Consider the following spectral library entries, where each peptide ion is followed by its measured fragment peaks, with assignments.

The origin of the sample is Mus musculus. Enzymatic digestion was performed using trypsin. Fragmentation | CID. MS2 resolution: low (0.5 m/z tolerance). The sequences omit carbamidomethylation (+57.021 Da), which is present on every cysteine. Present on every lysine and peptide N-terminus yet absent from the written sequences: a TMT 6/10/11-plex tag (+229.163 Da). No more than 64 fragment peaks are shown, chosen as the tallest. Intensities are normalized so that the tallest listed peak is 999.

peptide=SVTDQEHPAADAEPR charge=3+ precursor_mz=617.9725
- 255.19/12
- 272.25/258 [y2]
- 273.18/29
- 355.20/12
- 413.87/70 [y8²⁺]
- 472.25/127 [y4]
- 473.36/61
- 482.16/17
- 482.80/23
- 499.98/110
- 504.88/11
- 513.92/381 [b7²⁺]
- 518.79/26
- 548.32/12
- 555.16/21
- 559.15/13
- 562.49/20
- 569.16/17
- 587.18/21 [y5]
- 596.61/18
- 597.91/50 [b9²⁺]
- 600.24/14
- 602.19/111 [y11-NH3²⁺ or y11-H2O²⁺]
- 609.41/51
- 610.78/46 [y11²⁺]
- 612.11/53 [precursor-H2O³⁺]
- 632.27/108 [b4]
- 633.40/76
- 658.26/25 [y6]
- 659.39/12 [y6 M+1]
- 690.98/338 [b11²⁺]
- 692.04/13
- 726.49/56 [b12²⁺]
- 729.21/21 [y7]
- 760.24/19
- 776.67/17
- 777.33/28
- 781.78/12
- 782.54/10
- 791.09/999 [b13²⁺]
- 826.29/271 [y8]
- 827.32/120 [y8 M+1]
- 828.31/13
- 848.64/12
- 889.28/108 [b6]
- 890.34/56 [b6 M+1]
- 949.59/14
- 1026.34/65 [b7]
- 1027.40/34 [b7 M+1]
Reliability: 0.99